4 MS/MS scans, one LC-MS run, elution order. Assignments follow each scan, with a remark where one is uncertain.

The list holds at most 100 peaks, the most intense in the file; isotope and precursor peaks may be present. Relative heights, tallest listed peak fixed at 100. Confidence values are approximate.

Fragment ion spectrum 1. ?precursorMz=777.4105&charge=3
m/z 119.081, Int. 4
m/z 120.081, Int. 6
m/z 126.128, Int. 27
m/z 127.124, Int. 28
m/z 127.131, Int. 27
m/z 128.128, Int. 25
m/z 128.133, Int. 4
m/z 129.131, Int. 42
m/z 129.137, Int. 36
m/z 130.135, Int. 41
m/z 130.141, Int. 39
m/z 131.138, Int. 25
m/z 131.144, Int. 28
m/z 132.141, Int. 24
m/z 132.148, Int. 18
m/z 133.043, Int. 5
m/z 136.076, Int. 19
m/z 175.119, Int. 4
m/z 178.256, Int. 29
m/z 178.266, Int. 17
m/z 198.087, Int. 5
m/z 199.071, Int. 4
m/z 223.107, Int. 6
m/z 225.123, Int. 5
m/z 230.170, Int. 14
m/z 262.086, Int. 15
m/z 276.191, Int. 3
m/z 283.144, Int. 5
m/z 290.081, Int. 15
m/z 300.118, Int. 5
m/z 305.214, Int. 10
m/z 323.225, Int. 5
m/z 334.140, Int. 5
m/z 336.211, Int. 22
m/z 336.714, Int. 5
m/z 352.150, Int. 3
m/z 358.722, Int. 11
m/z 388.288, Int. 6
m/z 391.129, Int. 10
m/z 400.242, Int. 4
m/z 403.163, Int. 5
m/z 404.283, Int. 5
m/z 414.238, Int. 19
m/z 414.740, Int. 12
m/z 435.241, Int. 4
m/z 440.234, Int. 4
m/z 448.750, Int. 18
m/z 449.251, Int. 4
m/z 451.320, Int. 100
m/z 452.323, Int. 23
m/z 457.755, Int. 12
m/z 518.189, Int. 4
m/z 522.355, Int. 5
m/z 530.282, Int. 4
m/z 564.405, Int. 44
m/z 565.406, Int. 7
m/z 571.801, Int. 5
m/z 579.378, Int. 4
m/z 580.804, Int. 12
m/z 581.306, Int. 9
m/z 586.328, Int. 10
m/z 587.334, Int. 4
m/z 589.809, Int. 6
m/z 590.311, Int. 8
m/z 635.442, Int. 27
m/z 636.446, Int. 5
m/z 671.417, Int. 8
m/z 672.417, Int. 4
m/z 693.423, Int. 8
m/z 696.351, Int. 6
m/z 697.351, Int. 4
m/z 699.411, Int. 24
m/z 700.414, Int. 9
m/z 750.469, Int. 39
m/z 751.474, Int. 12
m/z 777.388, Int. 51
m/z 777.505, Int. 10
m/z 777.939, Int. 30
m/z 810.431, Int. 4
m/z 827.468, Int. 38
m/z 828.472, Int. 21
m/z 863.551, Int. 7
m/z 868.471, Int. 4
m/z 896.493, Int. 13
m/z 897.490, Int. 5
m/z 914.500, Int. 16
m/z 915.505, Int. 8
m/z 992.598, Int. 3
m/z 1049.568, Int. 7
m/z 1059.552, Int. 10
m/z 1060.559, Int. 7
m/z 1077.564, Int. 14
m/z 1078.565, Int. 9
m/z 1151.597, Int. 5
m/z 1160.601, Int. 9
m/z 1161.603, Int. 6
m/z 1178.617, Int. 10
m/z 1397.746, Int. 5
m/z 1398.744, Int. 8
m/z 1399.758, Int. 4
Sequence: [TMTpro]-H[Oxidation]QIQSYTC[Carbamidomethyl]EIDALK[TMTpro] (40%) / something unlisted (60%)
Measured neutral mass: 2329.210 Da
Annotated peaks: 126.128 [tag reporter]; 127.124 [tag reporter]; 127.131 [tag reporter]; 128.128 [tag reporter]; 128.133 [tag reporter]; 129.131 [tag reporter]; 129.137 [tag reporter]; 130.135 [tag reporter]; 130.141 [tag reporter]; 131.138 [tag reporter]; 131.144 [tag reporter]; 132.141 [tag reporter]; 132.148 [tag reporter]; 133.043 [C(cam) immonium]; 136.076 [Y immonium]; 262.086 [internal TC[Carbamidomethyl]]; 290.081 [internal C[Carbamidomethyl]E]; 305.214 [intact tag]; 334.140 [internal SYT-H2O]; 352.150 [internal SYT]; 391.129 [internal TC[Carbamidomethyl]E]; 403.163 [internal C[Carbamidomethyl]EI]; 414.238 [b4++]; 414.740 [b4++ isotope]; 448.750 [b5-H2O++]; 449.251 [b5-H2O++ isotope]; 451.320 [y1]; 452.323 [y1 isotope]; 457.755 [b5++]; 518.189 [internal C[Carbamidomethyl]EID]; 530.282 [b6-H2O++]; 564.405 [y2]; 565.406 [y2 isotope]; 580.804 [b7-H2O++]; 581.306 [b7-H2O++ isotope]; 586.328 [b2]; 587.334 [b2 isotope]; 589.809 [b7++]; 590.311 [b7++ isotope]; 635.442 [y3]; 636.446 [y3 isotope]; 671.417 [a3]; 672.417 [a3 isotope]; 699.411 [b3]; 700.414 [b3 isotope]; 750.469 [y4]; 751.474 [y4 isotope]; 827.468 [b4]; 828.472 [b4 isotope]; 863.551 [y5]; 896.493 [b5-H2O]; 897.490 [b5-H2O isotope]; 914.500 [b5]; 915.505 [b5 isotope]; 992.598 [y6]; 1049.568 [a6]; 1059.552 [b6-H2O]; 1060.559 [b6-H2O isotope]; 1077.564 [b6]; 1078.565 [b6 isotope]; 1160.601 [b7-H2O]; 1161.603 [b7-H2O isotope]; 1178.617 [b7]

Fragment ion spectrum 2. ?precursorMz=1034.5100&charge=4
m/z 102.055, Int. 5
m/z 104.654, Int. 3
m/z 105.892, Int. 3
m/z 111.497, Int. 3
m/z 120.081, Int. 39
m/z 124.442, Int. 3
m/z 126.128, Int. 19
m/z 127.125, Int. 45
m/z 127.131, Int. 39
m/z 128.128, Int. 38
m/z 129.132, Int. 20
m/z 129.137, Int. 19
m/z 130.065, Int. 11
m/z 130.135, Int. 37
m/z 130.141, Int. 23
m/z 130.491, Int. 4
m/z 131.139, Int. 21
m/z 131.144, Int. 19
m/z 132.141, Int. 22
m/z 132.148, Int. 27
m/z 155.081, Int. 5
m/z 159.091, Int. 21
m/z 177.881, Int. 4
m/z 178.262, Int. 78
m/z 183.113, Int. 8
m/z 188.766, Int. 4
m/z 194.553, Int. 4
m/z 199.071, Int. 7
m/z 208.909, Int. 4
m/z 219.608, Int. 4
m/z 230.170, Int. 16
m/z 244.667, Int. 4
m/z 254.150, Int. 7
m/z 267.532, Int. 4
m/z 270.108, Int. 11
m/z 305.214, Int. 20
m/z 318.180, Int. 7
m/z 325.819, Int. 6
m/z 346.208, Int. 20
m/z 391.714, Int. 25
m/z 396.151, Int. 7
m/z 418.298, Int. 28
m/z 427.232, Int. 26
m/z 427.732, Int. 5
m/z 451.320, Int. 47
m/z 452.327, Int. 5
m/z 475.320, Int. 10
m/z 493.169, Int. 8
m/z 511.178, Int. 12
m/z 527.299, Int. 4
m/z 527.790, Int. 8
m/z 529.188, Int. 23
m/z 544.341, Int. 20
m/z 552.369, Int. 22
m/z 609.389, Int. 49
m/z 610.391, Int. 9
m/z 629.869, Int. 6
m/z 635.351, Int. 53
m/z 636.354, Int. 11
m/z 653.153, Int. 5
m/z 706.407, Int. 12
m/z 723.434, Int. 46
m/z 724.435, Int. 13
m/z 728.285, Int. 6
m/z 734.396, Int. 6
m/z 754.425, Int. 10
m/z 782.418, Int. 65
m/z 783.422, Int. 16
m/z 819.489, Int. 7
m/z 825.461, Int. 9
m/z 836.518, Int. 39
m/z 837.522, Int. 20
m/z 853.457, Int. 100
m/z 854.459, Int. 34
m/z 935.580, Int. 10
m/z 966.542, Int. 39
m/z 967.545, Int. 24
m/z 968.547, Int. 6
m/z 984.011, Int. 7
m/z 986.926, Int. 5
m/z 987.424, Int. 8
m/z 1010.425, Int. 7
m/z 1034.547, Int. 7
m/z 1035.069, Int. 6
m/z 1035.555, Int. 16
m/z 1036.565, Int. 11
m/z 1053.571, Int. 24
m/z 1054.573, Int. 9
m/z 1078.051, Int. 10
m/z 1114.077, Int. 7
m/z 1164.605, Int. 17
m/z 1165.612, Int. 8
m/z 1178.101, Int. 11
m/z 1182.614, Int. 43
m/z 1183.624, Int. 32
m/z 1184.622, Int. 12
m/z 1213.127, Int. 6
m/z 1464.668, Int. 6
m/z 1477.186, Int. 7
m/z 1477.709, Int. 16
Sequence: [TMTpro]-IGC[Carbamidomethyl]FALSEPGN[Deamidated]GSDAGAASTTAREEGDSWVLNGTK[TMTpro] (40%) / something unlisted (60%)
Measured neutral mass: 4134.011 Da
Annotated peaks: 102.055 [E immonium]; 120.081 [F immonium]; 126.128 [tag reporter]; 127.125 [tag reporter]; 127.131 [tag reporter]; 128.128 [tag reporter]; 129.132 [tag reporter]; 129.137 [tag reporter]; 130.135 [tag reporter]; 130.141 [tag reporter]; 131.139 [tag reporter]; 131.144 [tag reporter]; 132.141 [tag reporter]; 132.148 [tag reporter]; 155.081 [internal PG]; 159.091 [W immonium]; 270.108 [internal PGN[Deamidated]]; 305.214 [intact tag]; 418.298 [b1]; 451.320 [y1]; 452.327 [y1 isotope]; 475.320 [b2]; 529.188 [internal PGN[Deamidated]GSD]; 552.369 [y2]; 609.389 [y3]; 610.391 [y3 isotope]; 635.351 [b3]; 636.354 [b3 isotope]; 706.407 [y4-NH3]; 723.434 [y4]; 724.435 [y4 isotope]; 754.425 [a4]; 782.418 [b4]; 783.422 [b4 isotope]; 819.489 [y5-NH3]; 825.461 [a5]; 836.518 [y5]; 837.522 [y5 isotope]; 853.457 [b5]; 854.459 [b5 isotope]; 935.580 [y6]; 966.542 [b6]; 967.545 [b6 isotope]; 968.547 [b6 2nd isotope]; 984.011 [y15++]; 1053.571 [b7]; 1054.573 [b7 isotope]; 1078.051 [y17++]; 1164.605 [b8-H2O]; 1165.612 [b8-H2O isotope]; 1182.614 [b8]; 1183.624 [b8 isotope]; 1184.622 [b8 2nd isotope]; 1213.127 [y21++]

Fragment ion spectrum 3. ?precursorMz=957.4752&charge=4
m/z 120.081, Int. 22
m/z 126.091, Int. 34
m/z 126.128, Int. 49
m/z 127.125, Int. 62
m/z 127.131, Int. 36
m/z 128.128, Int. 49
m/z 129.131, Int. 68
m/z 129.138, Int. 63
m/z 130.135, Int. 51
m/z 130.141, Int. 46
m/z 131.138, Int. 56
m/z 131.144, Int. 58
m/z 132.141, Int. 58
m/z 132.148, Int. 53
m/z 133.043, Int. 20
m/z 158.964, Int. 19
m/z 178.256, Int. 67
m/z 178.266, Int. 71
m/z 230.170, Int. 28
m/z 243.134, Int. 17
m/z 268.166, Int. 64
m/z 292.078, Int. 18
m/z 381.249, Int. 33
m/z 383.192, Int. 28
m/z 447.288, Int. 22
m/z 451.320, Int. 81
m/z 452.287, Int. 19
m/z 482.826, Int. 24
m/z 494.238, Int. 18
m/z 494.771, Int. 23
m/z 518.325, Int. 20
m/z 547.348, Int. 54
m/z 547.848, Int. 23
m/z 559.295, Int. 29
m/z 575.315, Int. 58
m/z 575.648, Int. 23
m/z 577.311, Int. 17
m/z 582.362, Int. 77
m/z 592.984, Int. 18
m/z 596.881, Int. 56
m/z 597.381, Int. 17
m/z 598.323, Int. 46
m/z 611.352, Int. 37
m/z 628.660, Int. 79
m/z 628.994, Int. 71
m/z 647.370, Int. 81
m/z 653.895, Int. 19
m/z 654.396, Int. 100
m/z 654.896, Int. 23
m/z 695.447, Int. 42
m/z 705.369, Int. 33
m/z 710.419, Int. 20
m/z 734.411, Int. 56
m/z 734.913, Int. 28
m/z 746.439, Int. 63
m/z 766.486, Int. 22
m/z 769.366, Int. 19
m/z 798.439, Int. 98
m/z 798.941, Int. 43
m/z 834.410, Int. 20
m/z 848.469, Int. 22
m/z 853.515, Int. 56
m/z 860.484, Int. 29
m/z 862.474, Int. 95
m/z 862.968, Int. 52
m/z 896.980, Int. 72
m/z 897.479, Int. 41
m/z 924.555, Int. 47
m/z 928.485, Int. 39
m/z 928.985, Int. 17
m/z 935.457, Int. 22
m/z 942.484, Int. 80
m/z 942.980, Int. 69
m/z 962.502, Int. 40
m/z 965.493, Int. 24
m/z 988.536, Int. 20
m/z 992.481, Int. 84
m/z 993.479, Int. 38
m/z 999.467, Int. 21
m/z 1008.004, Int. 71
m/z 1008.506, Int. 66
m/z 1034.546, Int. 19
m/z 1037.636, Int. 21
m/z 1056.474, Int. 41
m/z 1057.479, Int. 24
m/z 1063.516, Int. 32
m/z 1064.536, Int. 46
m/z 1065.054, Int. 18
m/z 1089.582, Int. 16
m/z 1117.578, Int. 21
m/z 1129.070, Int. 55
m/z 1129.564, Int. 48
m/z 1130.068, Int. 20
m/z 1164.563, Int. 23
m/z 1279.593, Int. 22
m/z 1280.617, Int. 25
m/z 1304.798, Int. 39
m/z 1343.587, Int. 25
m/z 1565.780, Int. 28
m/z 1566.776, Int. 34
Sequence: [TMTpro]-K[TMTpro]QVEVDC[Carbamidomethyl]QQC[Carbamidomethyl]MLEILDTAGTEQFTAM[Oxidation]R via the M+1 peak (99%)
Chemical formula: C148[13C]14H267N39[15N]4O54S4; Calculated mass: 3824.8702 Da; Matched intensity: 55%; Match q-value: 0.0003; Species: Mus musculus; Measured neutral mass: 3825.872 Da (M+1 peak); Residues whose order the peaks leave open: K1-V3, D16-A18, T20-E21, Q22-F23, T24-R27
Annotated peaks: 120.081 [F immonium]; 126.128 [tag reporter]; 127.125 [tag reporter]; 127.131 [tag reporter]; 128.128 [tag reporter]; 129.131 [tag reporter]; 129.138 [tag reporter]; 130.135 [tag reporter]; 130.141 [tag reporter]; 131.138 [tag reporter]; 131.144 [tag reporter]; 132.141 [tag reporter]; 132.148 [tag reporter]; 133.043 [C(cam) immonium]; 482.826 [b3++]; 494.238 [y4]; 547.348 [b4++]; 547.848 [b4++ isotope]; 577.311 [y5-CH4SO]; 596.881 [b5++]; 597.381 [b5++ isotope]; 654.396 [b6++]; 654.896 [b6++ isotope]; 705.369 [y6-CH4SO]; 734.411 [b7++]; 734.913 [b7++ isotope]; 769.366 [y6]; 798.439 [b8++]; 798.941 [b8++ isotope]; 834.410 [y7-CH4SO]; 862.474 [b9++]; 862.968 [b9++ isotope]; 935.457 [y8-CH4SO]; 942.484 [b10++]; 942.980 [b10++ isotope]; 992.481 [y9-CH4SO]; 993.479 [y9-CH4SO isotope]; 999.467 [y8]; 1008.004 [b11++]; 1008.506 [b11++ isotope]; 1056.474 [y9]; 1057.479 [y9 isotope]; 1063.516 [y10-CH4SO]; 1064.536 [b12++]; 1129.070 [b13++]; 1129.564 [b13++ isotope]; 1130.068 [b13++ 2nd isotope]; 1164.563 [y11-CH4SO]; 1279.593 [y12-CH4SO]; 1343.587 [y12]

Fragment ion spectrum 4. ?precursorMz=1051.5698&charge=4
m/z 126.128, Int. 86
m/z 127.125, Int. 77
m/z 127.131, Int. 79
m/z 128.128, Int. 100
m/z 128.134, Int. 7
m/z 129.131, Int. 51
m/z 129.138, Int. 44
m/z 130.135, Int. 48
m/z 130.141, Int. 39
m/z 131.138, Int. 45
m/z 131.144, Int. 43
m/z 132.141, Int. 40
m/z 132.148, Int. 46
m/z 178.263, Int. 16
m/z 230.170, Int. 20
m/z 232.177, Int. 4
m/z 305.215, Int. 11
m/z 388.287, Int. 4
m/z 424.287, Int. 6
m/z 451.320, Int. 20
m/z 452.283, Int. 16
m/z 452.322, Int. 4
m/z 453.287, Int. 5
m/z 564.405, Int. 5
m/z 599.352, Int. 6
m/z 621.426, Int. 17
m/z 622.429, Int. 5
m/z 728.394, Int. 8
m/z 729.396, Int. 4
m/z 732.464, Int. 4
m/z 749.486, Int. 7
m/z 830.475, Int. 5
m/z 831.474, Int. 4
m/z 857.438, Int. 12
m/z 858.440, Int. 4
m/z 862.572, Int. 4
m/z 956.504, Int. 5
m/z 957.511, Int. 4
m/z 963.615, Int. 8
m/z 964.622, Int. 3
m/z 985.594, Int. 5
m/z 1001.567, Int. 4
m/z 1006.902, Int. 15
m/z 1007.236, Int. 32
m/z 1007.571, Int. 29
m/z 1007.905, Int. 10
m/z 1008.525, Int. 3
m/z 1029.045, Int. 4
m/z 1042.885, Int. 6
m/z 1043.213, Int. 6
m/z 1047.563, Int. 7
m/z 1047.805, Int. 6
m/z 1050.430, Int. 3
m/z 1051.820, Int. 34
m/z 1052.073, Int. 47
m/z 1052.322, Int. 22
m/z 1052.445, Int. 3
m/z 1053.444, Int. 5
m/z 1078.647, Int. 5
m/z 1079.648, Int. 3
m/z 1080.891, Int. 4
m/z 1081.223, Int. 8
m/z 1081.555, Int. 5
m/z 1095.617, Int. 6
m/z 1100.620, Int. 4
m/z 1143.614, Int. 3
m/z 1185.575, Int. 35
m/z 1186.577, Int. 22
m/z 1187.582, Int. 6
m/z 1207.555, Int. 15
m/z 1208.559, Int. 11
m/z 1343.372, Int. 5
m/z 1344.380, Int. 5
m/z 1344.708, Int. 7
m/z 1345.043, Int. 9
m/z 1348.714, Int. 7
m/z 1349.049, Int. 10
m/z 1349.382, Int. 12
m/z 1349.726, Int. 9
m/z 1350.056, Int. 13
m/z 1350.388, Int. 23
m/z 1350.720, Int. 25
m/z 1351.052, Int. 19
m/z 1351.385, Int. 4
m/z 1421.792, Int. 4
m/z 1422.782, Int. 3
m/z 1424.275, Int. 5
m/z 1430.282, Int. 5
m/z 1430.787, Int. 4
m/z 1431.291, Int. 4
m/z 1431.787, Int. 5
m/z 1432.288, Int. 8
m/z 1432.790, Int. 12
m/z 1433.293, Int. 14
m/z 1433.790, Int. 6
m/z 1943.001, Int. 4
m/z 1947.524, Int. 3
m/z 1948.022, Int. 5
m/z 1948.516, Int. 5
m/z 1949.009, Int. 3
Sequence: [TMTpro]-FFEEVNDPAK[TMTpro]NDALEK[TMTpro]VEDDTLQGLK[TMTpro], carrying a sodium ion in place of a proton (+21.982 Da) at an undetermined site (90%)
Species: Mus musculus; Measured neutral mass: 4202.250 Da
Annotated peaks: 126.128 [tag reporter]; 127.125 [tag reporter]; 127.131 [tag reporter]; 128.128 [tag reporter]; 128.134 [tag reporter]; 129.131 [tag reporter]; 129.138 [tag reporter]; 130.135 [tag reporter]; 130.141 [tag reporter]; 131.138 [tag reporter]; 131.144 [tag reporter]; 132.141 [tag reporter]; 132.148 [tag reporter]; 305.215 [intact tag]; 424.287 [a1]; 451.320 [y1]; 452.283 [b1]; 452.322 [y1 isotope]; 453.287 [b1 isotope]; 564.405 [y2]; 599.352 [b2]; 621.426 [y3]; 622.429 [y3 isotope]; 728.394 [b3]; 729.396 [b3 isotope]; 732.464 [y4-NH3]; 749.486 [y4]; 830.475 [internal PAK[TMTpro]ND]; 831.474 [internal PAK[TMTpro]ND isotope]; 857.438 [b4]; 858.440 [b4 isotope]; 862.572 [y5]; 956.504 [b5]; 957.511 [b5 isotope]; 963.615 [y6]; 964.622 [y6 isotope]; 1006.902 [y19+++]; 1007.236 [y19+++ isotope]; 1007.571 [y19+++ 2nd isotope]; 1007.905 [y19+++ 3rd isotope]; 1080.891 [b20+++]; 1081.223 [b20+++ isotope]; 1081.555 [b20+++ 2nd isotope]; 1100.620 [y7]; 1185.575 [b7]; 1186.577 [b7 isotope]; 1187.582 [b7 2nd isotope]; 1430.282 [b17++]; 1430.787 [b17++ isotope]; 1431.291 [b17++ 2nd isotope]; 1431.787 [b17++ 3rd isotope]

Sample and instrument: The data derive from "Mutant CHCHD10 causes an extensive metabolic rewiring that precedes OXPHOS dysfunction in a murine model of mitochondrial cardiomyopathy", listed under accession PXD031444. Taxonomy: Mus musculus. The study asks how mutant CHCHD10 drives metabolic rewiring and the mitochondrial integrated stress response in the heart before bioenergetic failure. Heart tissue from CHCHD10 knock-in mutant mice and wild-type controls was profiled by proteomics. Conditions of this sample: material: heart. The enzyme used for digestion was trypsin. Fragmentation: HCD; instrument: Orbitrap Fusion Lumos.